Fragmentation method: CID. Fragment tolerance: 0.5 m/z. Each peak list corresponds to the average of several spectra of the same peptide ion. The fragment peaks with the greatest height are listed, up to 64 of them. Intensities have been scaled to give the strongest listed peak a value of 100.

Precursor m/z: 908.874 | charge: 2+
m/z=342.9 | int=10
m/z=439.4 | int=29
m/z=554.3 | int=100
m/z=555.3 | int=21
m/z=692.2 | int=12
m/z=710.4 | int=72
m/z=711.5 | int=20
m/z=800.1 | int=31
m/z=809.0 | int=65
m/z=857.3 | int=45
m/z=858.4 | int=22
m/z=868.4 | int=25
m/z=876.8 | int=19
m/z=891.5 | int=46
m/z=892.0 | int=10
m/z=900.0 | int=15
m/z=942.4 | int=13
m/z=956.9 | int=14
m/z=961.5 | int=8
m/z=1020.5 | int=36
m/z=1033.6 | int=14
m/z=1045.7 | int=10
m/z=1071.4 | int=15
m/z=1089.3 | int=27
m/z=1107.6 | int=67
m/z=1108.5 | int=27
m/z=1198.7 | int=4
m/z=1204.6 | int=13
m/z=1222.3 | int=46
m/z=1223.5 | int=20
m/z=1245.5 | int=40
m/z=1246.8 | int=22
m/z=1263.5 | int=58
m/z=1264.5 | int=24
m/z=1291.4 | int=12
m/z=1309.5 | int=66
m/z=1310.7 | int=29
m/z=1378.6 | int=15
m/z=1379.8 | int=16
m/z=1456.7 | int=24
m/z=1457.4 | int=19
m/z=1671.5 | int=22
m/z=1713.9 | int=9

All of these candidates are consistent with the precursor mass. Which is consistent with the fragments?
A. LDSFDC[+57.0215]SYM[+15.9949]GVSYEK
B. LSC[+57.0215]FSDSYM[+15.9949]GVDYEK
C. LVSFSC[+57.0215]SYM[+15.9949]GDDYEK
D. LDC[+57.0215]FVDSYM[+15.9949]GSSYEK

Answer: B
b and y ion matches: 3 for A, 12 for B, 4 for C and 4 for D.

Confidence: 99%
Peaks accounted for:
| m/z | ion |
|---|---|
| 554.3 | y4 |
| 710.4 | y6 or b6 |
| 1107.6 | y9 |
| 1309.5 | y11 |
| 809.0 | y13^2+ |
| 1263.5 | b11 |
| 1222.3 | y10 |
| 857.3 | y7 |
| 1245.5 | b11-18 |
| 1020.5 | y8 |
| 800.1 | y13-18^2+ |
| 439.4 | y3 |
| 1310.7 | y11 iso1 |
| 1108.5 | y9 iso1 |
| 1456.7 | y12 |
| 1264.5 | b11 iso1 |
| 858.4 | y7 iso1 |
| 555.3 | y4 iso1 |
| 1223.5 | y10 iso1 |
| 1378.6 | b12 |
| 900.0 | parent-18^2+ |
| 942.4 | b8-18 |
| 1204.6 | y10-18 |
| 692.2 | b6-18 |